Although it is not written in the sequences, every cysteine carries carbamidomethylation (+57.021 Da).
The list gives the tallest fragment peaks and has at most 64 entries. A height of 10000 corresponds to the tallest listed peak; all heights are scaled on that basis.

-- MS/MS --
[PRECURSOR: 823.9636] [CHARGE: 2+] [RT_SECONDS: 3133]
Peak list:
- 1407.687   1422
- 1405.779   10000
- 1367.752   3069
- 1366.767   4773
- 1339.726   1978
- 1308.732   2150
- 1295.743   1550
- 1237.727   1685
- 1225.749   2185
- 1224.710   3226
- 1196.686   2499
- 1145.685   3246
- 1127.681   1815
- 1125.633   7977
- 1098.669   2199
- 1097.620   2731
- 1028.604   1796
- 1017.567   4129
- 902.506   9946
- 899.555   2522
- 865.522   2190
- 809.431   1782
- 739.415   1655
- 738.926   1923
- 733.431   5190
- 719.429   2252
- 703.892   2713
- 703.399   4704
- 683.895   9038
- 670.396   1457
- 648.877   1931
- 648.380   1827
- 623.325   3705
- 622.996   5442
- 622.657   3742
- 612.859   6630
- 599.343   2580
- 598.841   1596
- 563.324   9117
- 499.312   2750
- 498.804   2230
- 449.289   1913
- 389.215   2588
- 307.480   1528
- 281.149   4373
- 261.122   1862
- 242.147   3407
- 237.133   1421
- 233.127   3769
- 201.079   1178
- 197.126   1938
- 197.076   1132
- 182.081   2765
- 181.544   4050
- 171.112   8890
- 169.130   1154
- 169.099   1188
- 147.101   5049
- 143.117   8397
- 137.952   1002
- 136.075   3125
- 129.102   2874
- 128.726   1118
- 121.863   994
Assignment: GLAPYKLRPVAAEVY (0.99)
Modifications: none
Calculated mass: 1645.9192 Da
Precursor error: -4.0 ppm
Intensity explained: 40%
Bond coverage: 10 of 14
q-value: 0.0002
From protein: Lactotransferrin (LTF, P02788)
Taxon: Homo sapiens
Precursor neutral mass: 1645.913 Da
Order taken from the database: G1-L2, L7-R8, V10-A12
Peak annotations: 1405.78 = y12 | 683.90 = b13^2+ | 171.11 = b2 | 143.12 = a2 | 733.43 = b14^2+ | 1366.77 = b13 | 703.40 = y12^2+ | 281.15 = y2 | 1017.57 = y9 | 242.15 = b3 | 1145.69 = y10 | 136.08 = Y immonium | 182.08 = y1 | 389.22 = int(PYK) | 899.56 = b8 | 498.80 = b9^2+ | 1308.73 = y11 | 738.93 = y13^2+ | 1237.73 = b12

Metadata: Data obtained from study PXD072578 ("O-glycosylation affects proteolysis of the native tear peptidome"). The sample originates from Homo sapiens. Sample conditions: material: tear fluid; extract: endogenous peptides (10 kDa filtrate). These peptides were analyzed without prior protease digestion. The mass spectrometer used was Orbitrap Eclipse, with HCD as the fragmentation method.